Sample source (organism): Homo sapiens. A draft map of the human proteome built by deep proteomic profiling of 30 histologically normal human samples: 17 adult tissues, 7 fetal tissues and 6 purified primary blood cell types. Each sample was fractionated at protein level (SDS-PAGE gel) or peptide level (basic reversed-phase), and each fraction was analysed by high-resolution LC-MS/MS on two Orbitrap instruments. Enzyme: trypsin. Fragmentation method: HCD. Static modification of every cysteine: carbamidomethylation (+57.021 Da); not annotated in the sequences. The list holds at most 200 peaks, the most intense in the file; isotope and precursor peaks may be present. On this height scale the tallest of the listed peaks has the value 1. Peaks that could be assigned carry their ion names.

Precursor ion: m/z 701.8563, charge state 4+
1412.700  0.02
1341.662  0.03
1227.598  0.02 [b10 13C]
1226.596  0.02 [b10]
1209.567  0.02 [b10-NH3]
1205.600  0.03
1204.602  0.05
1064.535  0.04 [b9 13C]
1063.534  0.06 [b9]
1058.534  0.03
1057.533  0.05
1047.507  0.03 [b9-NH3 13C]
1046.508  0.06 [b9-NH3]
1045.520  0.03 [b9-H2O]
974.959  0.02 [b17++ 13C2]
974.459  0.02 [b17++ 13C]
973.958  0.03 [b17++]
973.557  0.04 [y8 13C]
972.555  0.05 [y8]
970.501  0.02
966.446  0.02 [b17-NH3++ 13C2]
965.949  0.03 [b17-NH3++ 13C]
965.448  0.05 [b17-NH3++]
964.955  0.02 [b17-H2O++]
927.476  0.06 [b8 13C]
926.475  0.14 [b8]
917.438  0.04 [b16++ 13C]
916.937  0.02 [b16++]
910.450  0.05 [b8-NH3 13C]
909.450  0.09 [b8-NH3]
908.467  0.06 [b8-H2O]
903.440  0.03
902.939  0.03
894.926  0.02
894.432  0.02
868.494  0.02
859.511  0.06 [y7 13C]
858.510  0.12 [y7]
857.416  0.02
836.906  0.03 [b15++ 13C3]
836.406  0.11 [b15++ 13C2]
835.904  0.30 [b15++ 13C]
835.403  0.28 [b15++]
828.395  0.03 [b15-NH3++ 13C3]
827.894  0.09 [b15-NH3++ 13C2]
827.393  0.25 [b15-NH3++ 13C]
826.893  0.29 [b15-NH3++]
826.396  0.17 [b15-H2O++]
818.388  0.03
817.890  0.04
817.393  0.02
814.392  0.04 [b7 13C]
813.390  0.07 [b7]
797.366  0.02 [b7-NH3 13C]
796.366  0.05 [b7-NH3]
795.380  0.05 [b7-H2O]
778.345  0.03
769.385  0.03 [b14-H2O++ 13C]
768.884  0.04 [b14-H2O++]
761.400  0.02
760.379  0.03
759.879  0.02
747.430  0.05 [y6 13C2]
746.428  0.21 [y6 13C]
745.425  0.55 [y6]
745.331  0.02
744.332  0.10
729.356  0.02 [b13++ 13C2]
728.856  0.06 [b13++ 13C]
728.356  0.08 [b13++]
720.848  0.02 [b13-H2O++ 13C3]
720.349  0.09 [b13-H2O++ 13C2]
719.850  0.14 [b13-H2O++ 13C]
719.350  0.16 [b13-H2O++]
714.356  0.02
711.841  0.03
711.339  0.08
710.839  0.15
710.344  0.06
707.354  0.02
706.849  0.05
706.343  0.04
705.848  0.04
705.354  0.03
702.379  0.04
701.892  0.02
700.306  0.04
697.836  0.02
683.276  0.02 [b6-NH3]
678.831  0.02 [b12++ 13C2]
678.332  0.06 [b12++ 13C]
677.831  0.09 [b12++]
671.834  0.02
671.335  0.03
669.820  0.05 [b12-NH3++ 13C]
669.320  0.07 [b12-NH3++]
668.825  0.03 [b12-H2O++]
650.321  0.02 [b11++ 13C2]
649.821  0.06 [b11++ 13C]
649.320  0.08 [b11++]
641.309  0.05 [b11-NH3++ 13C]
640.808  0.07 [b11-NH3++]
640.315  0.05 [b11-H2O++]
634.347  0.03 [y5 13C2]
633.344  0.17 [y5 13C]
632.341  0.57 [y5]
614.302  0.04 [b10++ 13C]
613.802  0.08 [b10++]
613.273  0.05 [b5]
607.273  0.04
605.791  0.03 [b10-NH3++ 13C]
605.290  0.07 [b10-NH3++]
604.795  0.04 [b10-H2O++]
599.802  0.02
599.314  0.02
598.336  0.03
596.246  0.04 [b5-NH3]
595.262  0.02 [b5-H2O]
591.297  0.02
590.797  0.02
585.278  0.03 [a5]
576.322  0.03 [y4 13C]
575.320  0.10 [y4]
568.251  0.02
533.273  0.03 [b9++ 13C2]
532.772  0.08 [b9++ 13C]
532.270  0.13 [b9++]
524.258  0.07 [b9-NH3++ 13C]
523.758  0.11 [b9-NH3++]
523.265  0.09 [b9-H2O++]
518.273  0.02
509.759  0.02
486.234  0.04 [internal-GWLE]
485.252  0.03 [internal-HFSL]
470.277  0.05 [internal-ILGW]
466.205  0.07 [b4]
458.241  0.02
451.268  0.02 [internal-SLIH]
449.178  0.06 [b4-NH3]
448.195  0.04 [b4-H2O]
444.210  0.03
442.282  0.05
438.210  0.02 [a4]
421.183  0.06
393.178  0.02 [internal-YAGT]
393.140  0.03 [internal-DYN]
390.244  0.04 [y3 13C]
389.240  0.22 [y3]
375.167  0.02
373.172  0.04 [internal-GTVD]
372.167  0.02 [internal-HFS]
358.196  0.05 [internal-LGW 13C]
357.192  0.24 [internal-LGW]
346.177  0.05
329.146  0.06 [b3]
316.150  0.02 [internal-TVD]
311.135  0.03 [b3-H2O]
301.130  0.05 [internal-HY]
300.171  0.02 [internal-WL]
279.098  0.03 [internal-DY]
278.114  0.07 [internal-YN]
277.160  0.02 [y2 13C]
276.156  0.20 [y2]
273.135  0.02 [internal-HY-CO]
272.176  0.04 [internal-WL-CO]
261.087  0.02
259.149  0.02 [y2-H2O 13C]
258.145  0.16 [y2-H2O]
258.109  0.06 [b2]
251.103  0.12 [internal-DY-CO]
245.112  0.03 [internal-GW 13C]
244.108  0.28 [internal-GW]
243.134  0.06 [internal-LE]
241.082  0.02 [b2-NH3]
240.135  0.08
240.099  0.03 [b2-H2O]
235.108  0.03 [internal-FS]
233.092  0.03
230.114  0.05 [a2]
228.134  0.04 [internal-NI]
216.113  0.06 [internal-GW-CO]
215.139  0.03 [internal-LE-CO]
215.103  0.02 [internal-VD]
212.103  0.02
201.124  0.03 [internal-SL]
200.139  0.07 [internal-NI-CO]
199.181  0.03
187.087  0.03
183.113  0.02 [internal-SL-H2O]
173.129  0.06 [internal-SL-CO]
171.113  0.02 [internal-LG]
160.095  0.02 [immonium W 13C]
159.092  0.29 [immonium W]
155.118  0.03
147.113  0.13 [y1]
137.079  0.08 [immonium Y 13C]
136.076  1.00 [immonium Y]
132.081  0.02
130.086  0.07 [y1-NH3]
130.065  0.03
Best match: QEAHFSLIHYAGTVDYNILGWLEK
Confidence in the match: secure
Runners-up: none
Elemental formula: C131H190N32O37
Monoisotopic mass: 2803.3970 Da
Protein: Myosin-6 (MYH6, P13533)
Protein positions: 574-597